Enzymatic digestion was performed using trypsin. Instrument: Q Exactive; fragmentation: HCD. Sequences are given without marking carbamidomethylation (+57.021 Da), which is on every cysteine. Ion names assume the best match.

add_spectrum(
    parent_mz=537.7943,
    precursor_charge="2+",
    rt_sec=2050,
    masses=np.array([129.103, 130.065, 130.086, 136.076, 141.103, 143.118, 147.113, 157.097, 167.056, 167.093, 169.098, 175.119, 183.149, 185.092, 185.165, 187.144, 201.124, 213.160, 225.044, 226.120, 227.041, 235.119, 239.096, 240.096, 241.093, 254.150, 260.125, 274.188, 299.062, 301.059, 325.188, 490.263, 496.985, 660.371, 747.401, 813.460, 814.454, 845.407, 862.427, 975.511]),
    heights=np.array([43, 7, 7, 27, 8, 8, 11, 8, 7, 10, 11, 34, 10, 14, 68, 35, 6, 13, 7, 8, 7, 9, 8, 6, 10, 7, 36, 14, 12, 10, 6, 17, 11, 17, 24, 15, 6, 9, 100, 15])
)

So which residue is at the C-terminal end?
Arginine (R).

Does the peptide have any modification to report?
Modifications to report: none.

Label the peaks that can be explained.
* 175.119 = y1 +R
* 274.188 = y2 +V
* 490.263 = y4 +SE
* 660.371 = y6 +GI
* 747.401 = y7 +S
* 862.427 = y8 +D
* 975.511 = y9 +L
* 213.160 = b2 +VL
* 845.407 = y8-NH3
* 185.165 = a2
* 201.124 = internal-IS

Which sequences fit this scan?
1. VLDSGISEVR (0.99)

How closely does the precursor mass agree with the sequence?
Taking 537.7931 as the calculated m/z, the error equals +2.2 ppm.

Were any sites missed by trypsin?
No missed cleavages.